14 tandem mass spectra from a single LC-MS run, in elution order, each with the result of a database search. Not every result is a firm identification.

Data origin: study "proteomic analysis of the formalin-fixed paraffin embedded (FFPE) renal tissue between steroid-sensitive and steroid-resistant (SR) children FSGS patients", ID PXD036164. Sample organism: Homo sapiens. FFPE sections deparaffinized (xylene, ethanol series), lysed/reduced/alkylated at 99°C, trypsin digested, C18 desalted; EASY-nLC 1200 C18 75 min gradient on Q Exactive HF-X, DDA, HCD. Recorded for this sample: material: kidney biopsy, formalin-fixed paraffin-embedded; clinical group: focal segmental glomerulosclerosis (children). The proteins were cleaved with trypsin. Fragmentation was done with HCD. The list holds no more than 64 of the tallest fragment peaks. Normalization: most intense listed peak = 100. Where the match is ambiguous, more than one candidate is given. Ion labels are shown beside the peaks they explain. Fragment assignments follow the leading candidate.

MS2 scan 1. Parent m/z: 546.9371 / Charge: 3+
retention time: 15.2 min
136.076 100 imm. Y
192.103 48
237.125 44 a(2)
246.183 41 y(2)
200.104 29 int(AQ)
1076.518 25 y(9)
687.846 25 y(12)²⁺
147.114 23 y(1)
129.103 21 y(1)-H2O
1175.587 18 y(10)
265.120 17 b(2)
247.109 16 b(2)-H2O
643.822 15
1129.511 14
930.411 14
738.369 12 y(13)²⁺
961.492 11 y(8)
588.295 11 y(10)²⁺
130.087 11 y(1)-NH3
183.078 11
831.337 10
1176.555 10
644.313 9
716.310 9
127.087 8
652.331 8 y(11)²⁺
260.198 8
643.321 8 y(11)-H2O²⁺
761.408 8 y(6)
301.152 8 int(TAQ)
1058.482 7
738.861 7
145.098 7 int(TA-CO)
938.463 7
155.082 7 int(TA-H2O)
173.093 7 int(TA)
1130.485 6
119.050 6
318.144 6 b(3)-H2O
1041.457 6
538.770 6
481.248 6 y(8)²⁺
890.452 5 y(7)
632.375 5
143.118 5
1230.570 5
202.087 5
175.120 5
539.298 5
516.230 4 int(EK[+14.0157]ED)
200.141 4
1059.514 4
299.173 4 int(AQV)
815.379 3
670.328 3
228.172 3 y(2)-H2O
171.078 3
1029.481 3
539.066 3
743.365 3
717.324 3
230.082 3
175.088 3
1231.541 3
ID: YTAQVDAEEK[+14.0157]EDVK
Chance of being right: 0.50
Other contenders: YTAQVDAEEKE[+14.0157]DVK, 0.20; YTAQVDAEEKED[+14.0157]VK, 0.15; other, 0.15
The doubt is over which residue is modified.

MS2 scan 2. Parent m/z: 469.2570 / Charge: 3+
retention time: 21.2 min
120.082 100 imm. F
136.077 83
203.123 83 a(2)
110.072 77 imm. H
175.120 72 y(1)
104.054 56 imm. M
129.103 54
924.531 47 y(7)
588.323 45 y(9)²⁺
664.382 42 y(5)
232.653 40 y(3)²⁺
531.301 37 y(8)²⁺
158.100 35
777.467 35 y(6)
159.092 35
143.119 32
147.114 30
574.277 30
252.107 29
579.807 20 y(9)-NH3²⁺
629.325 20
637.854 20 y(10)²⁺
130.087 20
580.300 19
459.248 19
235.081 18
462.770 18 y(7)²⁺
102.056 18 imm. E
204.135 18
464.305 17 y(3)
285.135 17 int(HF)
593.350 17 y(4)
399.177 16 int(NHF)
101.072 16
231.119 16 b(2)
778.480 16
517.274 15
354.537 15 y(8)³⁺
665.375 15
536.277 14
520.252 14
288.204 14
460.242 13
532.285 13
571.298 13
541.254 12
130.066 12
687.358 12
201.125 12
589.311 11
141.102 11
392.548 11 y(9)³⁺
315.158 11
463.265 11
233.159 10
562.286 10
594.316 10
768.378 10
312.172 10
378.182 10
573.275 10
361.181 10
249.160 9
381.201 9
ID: MVNHFIAEFK[+14.0157]R
Chance of being right: 0.85
Other contenders: other, 0.15
Matched intensity: 51%
Bond coverage: 9 of 10
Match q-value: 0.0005
Residues the ladder does not order: F9-K10

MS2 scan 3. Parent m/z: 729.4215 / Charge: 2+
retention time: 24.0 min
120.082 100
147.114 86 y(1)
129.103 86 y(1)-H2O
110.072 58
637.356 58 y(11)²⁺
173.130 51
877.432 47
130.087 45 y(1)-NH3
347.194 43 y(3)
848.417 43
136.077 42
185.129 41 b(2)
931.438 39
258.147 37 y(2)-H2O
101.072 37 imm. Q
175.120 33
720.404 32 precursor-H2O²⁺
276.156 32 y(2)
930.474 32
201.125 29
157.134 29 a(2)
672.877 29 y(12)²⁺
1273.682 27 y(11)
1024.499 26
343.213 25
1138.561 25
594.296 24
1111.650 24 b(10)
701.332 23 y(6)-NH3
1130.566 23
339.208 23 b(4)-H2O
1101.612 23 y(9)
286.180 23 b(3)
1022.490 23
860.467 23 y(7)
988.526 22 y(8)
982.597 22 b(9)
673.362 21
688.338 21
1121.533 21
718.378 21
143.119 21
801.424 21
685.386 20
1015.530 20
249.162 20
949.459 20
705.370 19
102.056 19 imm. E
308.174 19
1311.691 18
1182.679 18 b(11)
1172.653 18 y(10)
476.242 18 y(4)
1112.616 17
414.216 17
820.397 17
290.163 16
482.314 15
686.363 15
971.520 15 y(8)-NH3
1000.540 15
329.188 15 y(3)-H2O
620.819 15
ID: LATALQK[+14.0157]LEEAEK
Chance of being right: 0.80
Other contenders: LATALQKLE[+14.0157]EAEK, 0.05
The doubt is over which residue is modified.

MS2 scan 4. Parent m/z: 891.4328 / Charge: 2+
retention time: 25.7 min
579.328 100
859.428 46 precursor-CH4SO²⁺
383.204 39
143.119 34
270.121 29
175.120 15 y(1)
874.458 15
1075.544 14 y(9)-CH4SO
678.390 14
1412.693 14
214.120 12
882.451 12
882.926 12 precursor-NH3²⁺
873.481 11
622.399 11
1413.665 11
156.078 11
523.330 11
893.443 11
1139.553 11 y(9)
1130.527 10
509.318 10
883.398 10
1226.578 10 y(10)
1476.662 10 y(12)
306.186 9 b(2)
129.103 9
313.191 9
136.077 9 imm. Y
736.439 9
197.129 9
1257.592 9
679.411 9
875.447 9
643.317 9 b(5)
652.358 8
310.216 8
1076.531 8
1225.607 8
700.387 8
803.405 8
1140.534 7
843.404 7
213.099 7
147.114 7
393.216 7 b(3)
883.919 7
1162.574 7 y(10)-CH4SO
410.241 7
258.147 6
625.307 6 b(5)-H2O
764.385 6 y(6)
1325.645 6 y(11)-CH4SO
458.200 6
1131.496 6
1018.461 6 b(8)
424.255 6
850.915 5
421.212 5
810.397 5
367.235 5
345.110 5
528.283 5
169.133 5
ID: YK[+14.0157]SYSPYDM[+15.9949]LESIR
Chance of being right: 0.40
Other contenders: other, 0.60

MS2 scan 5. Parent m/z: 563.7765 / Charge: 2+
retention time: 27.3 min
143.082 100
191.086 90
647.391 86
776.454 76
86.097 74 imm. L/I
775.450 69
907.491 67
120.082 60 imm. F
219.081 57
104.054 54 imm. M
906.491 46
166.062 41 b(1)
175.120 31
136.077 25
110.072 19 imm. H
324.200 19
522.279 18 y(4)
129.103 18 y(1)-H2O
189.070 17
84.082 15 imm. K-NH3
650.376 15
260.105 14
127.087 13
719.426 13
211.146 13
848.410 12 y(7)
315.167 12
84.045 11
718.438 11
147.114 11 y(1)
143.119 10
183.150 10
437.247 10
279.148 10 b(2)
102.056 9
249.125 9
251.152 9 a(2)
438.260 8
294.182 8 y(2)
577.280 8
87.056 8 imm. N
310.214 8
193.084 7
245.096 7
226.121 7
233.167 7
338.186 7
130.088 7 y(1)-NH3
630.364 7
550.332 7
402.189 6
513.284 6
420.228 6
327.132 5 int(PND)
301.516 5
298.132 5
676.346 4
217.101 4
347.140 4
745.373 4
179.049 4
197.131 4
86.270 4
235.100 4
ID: [+27.9949]-HLPNDPMFK
Chance of being right: 0.55
Other contenders: other, 0.45

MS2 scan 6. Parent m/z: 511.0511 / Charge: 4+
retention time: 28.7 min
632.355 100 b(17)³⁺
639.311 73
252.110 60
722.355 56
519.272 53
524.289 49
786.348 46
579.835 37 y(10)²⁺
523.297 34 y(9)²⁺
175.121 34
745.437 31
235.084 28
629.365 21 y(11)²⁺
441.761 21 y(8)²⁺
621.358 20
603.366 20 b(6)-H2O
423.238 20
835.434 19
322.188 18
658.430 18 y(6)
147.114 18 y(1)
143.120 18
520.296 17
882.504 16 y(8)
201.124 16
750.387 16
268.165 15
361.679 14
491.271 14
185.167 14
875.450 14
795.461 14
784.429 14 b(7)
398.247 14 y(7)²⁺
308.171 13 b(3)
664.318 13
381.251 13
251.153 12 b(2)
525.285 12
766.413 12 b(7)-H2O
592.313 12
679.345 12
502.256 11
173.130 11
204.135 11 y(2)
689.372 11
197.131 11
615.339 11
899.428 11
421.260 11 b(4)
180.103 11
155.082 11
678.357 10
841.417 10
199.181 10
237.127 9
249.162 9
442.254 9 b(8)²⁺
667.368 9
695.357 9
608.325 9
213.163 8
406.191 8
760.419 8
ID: LHGLVTYVIYSHAQK[+14.0157]LGK
Chance of being right: 0.85
Other contenders: other, 0.15
Matched intensity: 30%
Bond coverage: 11 of 17
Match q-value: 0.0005
Residues the ladder does not order: L1-H2, V5-Y7, A13-L16

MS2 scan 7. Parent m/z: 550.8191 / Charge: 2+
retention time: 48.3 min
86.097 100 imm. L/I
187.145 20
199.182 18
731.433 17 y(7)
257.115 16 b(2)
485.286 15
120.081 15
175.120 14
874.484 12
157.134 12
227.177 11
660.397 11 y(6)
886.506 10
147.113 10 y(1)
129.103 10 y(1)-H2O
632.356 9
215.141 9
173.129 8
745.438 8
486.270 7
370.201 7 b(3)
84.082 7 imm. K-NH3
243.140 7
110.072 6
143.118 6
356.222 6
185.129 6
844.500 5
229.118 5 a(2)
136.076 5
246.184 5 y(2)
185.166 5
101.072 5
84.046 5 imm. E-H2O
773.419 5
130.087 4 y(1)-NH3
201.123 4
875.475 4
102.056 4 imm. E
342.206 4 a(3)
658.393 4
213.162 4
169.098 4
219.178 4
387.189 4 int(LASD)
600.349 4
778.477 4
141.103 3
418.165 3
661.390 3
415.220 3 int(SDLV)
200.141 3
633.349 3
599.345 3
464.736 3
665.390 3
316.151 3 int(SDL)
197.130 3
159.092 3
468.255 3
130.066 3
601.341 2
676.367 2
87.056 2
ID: [+27.9949]-EVLASDLVVK
Chance of being right: 0.90
Matched intensity: 42%
Bond coverage: 5 of 9
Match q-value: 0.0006
Residues the ladder does not order: E1-V2, S5-V8

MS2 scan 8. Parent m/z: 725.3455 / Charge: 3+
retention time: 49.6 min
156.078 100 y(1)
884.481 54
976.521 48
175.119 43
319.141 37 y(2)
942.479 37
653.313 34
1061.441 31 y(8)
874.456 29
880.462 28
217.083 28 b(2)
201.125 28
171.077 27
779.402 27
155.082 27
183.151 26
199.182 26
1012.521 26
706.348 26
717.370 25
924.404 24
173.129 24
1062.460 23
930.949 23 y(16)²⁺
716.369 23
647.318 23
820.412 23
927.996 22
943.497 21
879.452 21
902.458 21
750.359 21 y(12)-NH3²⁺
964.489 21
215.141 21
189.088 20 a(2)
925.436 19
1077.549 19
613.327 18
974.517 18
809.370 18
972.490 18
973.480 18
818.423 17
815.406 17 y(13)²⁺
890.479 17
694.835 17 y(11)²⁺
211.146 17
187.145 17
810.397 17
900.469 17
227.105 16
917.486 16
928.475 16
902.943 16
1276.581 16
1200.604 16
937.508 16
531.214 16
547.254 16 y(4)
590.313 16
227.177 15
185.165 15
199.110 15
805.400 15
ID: TDPGSSIQLTIHDFDVEYH
Chance of being right: 0.90
Matched intensity: 20%
Bond coverage: 8 of 18
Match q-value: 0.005
Specificity: one end was not made by the enzyme
Residues the ladder does not order: T1-D2, G4-S6, I7-Q8, L9-I11, H12-D15, V16-E17

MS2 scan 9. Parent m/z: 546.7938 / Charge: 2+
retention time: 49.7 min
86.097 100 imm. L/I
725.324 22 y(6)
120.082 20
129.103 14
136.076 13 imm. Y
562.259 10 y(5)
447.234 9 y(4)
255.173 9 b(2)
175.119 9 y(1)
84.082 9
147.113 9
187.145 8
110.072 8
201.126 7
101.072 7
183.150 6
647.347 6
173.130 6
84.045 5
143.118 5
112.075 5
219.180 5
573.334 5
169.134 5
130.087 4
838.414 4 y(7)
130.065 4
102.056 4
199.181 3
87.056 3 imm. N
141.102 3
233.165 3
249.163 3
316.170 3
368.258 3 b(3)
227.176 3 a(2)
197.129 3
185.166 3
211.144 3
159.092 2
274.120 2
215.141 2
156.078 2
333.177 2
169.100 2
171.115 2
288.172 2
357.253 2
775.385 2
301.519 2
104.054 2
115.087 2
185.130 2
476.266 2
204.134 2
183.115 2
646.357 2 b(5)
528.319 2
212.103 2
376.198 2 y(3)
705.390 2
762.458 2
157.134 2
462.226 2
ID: [+27.9949]-LLIYDASNR
Chance of being right: 0.85
Other contenders: other, 0.15
Matched intensity: 47%
Bond coverage: 6 of 8
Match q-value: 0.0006
Residues the ladder does not order: L1-L2, S7-N8

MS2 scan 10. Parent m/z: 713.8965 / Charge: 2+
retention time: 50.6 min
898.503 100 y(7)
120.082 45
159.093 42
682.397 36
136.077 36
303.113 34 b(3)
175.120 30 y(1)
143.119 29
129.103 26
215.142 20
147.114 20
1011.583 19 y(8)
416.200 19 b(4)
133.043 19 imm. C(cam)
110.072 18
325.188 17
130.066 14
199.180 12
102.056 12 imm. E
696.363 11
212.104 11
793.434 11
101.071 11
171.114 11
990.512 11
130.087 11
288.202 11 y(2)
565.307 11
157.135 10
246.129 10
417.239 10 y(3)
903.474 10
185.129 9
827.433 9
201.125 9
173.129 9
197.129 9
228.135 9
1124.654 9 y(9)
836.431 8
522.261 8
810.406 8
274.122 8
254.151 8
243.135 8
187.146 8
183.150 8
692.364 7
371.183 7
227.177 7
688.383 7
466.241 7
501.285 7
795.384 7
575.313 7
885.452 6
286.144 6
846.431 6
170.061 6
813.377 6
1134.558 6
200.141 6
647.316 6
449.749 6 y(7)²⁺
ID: AAC[+57.0215]LLPK[+27.9949]LDELR
Chance of being right: 0.90
Matched intensity: 29%
Bond coverage: 6 of 11
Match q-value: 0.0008
Residues the ladder does not order: A1-C3, P6-D9

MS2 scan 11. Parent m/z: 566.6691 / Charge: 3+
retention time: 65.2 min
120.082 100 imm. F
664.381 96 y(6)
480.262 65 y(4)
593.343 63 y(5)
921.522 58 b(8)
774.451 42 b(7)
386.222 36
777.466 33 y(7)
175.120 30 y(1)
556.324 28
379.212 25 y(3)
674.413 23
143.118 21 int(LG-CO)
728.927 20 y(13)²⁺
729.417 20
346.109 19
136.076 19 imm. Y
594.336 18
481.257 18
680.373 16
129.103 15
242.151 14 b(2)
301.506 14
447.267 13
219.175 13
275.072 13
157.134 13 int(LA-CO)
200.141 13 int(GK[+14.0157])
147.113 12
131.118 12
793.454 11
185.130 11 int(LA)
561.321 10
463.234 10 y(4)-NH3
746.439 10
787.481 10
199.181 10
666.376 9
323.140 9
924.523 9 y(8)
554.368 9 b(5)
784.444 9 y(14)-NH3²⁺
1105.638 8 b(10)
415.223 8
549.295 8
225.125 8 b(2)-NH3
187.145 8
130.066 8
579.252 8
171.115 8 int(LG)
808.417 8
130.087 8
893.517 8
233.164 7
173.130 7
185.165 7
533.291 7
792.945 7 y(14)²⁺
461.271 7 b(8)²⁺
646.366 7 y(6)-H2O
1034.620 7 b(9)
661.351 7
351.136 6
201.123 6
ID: LQGK[+14.0157]LGYFLALTGFR
Chance of being right: 0.85
Other contenders: other, 0.15
Matched intensity: 61%
Bond coverage: 10 of 14
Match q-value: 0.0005
Residues the ladder does not order: G3-L5, G6-Y7, G13-F14

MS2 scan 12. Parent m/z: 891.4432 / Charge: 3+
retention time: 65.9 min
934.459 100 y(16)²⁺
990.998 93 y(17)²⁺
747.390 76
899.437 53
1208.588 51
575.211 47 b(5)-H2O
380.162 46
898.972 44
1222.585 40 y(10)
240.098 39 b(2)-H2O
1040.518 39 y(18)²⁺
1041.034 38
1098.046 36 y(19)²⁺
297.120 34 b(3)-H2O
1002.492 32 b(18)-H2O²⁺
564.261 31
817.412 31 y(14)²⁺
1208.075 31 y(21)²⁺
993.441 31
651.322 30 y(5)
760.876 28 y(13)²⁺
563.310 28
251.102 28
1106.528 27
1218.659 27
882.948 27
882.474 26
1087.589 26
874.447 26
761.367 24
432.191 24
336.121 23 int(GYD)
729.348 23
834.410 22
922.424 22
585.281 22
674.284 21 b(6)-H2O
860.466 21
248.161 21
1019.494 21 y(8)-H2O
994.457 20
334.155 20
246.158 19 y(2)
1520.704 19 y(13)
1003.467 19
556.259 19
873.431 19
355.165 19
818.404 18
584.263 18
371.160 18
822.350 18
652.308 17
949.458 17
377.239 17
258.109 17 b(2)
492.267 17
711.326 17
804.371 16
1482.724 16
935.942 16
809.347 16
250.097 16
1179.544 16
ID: EQGYDVIAYLANIGQK[+14.0157]EDFEEAR
Chance of being right: 0.15
Other contenders: EQGYDVIAYLANIGQKEDFE[+14.0157]EAR, 0.05; EQGYDVIAYLANIGQKEDFEE[+14.0157]AR, 0.05; EQGYDVIAYLANIGQKE[+14.0157]DFEEAR, 0.05; other, 0.70
The doubt is over which residue is modified.

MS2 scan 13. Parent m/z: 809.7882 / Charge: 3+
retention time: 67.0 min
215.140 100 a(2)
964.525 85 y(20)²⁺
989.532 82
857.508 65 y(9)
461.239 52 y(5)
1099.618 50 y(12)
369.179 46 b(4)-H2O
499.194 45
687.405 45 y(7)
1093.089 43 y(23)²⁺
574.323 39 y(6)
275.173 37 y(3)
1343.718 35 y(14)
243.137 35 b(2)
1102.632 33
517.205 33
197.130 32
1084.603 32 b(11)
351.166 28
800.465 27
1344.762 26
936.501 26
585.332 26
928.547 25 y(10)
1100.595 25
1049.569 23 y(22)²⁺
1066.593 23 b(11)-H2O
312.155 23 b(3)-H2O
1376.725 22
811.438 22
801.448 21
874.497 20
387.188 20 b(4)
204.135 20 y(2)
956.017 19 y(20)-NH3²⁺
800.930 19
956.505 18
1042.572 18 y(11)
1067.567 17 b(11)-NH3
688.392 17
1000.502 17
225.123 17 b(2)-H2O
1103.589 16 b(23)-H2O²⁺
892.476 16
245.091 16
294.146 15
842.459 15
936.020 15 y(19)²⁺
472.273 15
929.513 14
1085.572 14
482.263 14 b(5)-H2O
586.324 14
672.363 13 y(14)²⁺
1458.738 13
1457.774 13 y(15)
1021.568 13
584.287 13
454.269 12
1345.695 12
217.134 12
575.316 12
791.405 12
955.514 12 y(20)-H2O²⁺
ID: ELSGLGSALK[+14.0157]NPFGNAGLLLGEAGK
Chance of being right: 0.80
Other contenders: other, 0.20

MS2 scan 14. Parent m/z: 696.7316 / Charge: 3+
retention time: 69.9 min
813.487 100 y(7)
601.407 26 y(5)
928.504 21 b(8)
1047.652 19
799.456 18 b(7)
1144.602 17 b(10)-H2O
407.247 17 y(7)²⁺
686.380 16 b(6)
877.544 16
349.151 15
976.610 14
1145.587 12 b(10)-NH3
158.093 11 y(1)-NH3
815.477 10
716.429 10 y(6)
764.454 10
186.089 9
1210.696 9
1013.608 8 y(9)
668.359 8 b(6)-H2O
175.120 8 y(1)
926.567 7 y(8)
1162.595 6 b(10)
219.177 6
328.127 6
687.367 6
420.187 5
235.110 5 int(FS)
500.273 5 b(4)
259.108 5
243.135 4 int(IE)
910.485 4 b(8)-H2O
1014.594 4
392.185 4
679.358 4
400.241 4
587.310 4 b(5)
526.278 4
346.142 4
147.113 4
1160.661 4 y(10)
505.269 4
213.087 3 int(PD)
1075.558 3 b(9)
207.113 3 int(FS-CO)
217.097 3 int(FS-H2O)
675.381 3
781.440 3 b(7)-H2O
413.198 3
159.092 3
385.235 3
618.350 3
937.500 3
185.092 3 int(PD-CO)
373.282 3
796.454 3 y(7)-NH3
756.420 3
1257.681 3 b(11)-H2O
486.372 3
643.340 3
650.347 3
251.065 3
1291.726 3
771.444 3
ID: EK[+14.0157]LDSVIEFSIPDSLLIR
Chance of being right: 0.55
Other contenders: E[+14.0157]KLDSVIEFSIPDSLLIR, 0.20; EKLD[+14.0157]SVIEFSIPDSLLIR, 0.15
The doubt is over which residue is modified.